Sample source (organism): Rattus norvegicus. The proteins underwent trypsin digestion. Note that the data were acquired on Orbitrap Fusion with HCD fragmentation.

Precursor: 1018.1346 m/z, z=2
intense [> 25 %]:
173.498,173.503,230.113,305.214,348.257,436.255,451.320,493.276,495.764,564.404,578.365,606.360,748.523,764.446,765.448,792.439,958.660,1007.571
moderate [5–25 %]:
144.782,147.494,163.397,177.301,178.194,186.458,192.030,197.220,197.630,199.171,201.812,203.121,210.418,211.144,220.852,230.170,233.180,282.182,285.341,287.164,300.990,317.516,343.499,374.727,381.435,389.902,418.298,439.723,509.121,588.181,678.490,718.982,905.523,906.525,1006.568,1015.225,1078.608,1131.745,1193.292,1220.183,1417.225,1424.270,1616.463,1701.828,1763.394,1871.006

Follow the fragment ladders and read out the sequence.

The precursor ion (m/z 1018.1346, charge 2+) has a neutral mass of 2034.255 Da.

y series | from C-terminus | start H2O + H+ (19.018):
y1 451.320: +432.302 = K(+304.21)
y2 564.404: +113.084 = L/I
y4 748.523: +184.119 = a gap (could be A + L/I, in either order)
y6 958.660: +210.137 = a gap (could be L/I + P, in either order)
From the end of the y ladder to the whole peptide (MH+): 1076.60 = a gap, not read here

b ions read from the N-terminal end; the starting point is a proton (1.007):
b1 436.255: +435.248 = M with the terminal +304.21
b2 493.276: +57.021 = G
b3 606.360: +113.084 = L/I
b4 792.439: +186.079 = W
b5 905.523: +113.084 = L/I
b6 1006.568: +101.045 = T

Across the two ladders, b 1006.568 to the complement of y 958.660: 71.04 = A

The steps fix [TMTpro]-MGLWLTA<gap 210.137><gap 184.119>LK[TMTpro], where a mass stands for residues that they leave open. L stands for leucine or isoleucine, which have the same mass.

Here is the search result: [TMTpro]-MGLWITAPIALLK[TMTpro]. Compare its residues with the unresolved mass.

PI accounts for the 210.137 gap (calc. 210.137).
AL accounts for the 184.119 gap (calc. 184.121).
The whole peptide comes to 2034.256 Da, against 2034.255 measured.

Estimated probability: 99%
Fragment ions: 282.182 [internal API]; 305.214 [cleaved tag]; 436.255 [b1]; 451.320 [y1]; 493.276 [b2]; 564.404 [y2]; 578.365 [a3]; 606.360 [b3]; 748.523 [y4]; 764.446 [a4]; 792.439 [b4]; 905.523 [b5]; 906.525 [b5 M+1]; 958.660 [y6]; 1006.568 [b6]; 1007.571 [b6 M+1]